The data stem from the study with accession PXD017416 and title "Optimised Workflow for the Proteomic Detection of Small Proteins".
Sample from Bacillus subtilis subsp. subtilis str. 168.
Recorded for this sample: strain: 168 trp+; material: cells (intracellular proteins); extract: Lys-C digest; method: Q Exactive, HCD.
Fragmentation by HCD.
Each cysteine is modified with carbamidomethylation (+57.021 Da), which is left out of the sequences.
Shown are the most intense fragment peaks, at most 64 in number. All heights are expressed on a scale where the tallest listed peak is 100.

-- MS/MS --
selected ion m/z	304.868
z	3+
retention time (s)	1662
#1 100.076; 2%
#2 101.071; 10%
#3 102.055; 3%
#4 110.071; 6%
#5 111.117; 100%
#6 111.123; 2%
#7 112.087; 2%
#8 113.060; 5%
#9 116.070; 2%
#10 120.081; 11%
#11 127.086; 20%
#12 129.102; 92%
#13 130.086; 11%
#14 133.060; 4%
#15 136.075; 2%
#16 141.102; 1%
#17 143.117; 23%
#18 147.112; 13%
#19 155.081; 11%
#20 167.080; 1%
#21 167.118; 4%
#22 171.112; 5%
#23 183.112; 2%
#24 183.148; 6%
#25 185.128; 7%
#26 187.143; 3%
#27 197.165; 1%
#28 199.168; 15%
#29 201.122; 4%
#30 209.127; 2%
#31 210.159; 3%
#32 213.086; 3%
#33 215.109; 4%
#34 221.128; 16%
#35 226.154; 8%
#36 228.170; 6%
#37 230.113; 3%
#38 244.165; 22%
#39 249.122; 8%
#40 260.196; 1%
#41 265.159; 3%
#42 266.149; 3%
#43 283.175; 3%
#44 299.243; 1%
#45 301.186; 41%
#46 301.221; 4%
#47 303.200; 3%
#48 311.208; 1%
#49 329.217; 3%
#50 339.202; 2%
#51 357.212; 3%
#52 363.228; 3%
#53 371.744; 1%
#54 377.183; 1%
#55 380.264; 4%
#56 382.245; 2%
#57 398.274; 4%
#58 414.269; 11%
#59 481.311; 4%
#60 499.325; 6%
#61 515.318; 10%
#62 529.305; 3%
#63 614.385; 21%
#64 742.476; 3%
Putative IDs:
- AVKVTLGPK | secure, 99%
Modifications: none
Calculated mass: 911.5804 Da
Share of listed intensity explained: 49%
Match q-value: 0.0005
Protein: Chaperonin GroEL (groEL, P28598)
Residues: 25-33
Taxon: Bacillus subtilis
Precursor neutral mass: 911.582 Da
Termini: one end was not made by the enzyme
Order not shown by the fragments: A1-V2
Annotation: {"y1": 147.112, "y2": 244.165, "y3": 301.186, "y4": 414.269, "y5": 515.318, "y6": 614.385, "y7": 742.476, "y7 2+": 371.744, "b2": 171.112, "b4": 398.274, "b5": 499.325, "y1-H2O": 129.102, "y1-NH3": 130.086, "y2-H2O": 226.154, "y3-H2O": 283.175, "y7-NH3 2+": 363.228, "b3-H2O 2+": 141.102, "b4-H2O": 380.264, "b5-H2O": 481.311, "a2": 143.117, "KVT-H2O internal": 311.208, "KVT internal": 329.217}